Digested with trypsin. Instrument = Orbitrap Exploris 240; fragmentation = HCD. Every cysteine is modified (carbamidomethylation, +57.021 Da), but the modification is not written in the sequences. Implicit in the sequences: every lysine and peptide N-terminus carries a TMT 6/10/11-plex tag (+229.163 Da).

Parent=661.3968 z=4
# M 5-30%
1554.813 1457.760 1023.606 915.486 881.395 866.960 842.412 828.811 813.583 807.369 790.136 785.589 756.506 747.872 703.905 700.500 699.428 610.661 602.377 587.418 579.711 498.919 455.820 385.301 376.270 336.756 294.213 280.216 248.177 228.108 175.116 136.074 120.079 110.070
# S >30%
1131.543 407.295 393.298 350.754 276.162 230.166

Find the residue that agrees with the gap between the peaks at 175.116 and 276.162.
Gap 101.046: threonine (T), residue mass 101.048.

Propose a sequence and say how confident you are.
* KLLPPFKPQVTSEVDTR (90%)

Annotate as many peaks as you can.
{"120.079": "immonium F", "175.116": "y1", "230.166": "tag ion", "276.162": "y2", "294.213": "b1++", "350.754": "b2++", "407.295": "b3++", "455.820": "b4++", "579.711": "b9+++", "587.418": "b1", "602.377": "internal PFK", "610.661": "y14+++", "699.428": "internal PPFK", "700.500": "b2", "756.506": "b7++", "785.589": "a3", "807.369": "y7", "813.583": "b3", "866.960": "y13++", "915.486": "y14++", "1131.543": "y10"}